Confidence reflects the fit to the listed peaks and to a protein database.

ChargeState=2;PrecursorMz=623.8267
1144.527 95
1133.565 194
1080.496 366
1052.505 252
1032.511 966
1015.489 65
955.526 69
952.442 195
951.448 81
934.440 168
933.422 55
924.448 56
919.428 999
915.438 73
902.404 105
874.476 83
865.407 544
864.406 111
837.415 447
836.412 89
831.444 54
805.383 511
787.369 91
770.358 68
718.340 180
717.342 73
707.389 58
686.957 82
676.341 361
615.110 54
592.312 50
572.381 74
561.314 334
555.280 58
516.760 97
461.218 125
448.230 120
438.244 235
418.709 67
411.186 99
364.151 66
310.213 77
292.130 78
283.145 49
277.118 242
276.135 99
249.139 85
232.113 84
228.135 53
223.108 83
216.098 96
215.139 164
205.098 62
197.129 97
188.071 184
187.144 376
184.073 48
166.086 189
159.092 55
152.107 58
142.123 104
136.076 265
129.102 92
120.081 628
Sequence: LTLNEDLRSW
ID confidence: high, 99%
Modified residues: none
Elemental formula: C55H87N15O18
Theoretical neutral mass: 1245.6354 Da
Precursor mass error: +2.8 ppm
Bond coverage: 9 of 9
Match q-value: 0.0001
Organism: Homo sapiens
Neutral mass: 1245.639 Da
Ions assigned: 919.428 y7, 1032.511 y8, 805.383 y6, 187.144 a2, 676.341 y5, 561.314 y4, 1133.565 y9, 215.139 b2, 448.230 y3, 902.404 y7-NH3, 516.760 y8++, 197.129 b2-H2O, 787.369 y6-H2O, 292.130 y2, 310.213 b3-H2O, 955.526 b8, 1015.489 y8-NH3, 205.098 y1, 159.092 immonium W, 228.135 internal-LN

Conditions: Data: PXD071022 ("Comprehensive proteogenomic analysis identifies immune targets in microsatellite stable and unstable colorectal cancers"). The biological source of the sample is Homo sapiens. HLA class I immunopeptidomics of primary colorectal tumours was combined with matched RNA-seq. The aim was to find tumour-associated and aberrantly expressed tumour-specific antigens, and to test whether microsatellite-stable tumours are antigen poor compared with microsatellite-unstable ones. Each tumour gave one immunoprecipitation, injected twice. Sample conditions: material: primary tumor tissue (colon); clinical group: colorectal adenocarcinoma; extract: HLA class I peptides (W6/32 immunoprecipitation). There was no protease digestion in this experiment. Source instrument: Orbitrap Ascend.